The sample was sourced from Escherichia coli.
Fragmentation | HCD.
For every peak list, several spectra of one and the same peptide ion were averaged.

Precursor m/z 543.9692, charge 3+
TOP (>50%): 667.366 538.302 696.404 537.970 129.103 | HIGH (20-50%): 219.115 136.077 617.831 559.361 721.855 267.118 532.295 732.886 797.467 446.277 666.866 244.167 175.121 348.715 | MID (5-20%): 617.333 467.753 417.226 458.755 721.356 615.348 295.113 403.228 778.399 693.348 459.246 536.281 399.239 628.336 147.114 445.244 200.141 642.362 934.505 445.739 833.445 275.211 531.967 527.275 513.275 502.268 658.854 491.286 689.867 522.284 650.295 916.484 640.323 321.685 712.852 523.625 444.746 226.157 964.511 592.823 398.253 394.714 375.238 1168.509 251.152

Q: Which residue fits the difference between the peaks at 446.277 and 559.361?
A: Gap: 113.084 | Match: leucine or isoleucine (L/I) | Residue mass: 113.084

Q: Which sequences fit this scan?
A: RLGAPSNHTHLALSR
Probability correct: 99%
Close rivals: none close

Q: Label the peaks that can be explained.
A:
175.121  y1
375.238  y3
446.277  y4
559.361  y5
348.715  y6(2+)
797.467  y7
399.239  y7(2+)
398.253  b4
833.445  b8
417.226  b8(2+)
467.753  b9(2+)
536.281  b10(2+)
592.823  b11(2+)
628.336  b12(2+)
916.484  b9-H2O
527.275  b10-H2O(2+)
537.970  prec-H2O(3+)
538.302  prec-NH3(3+)
251.152  HL internal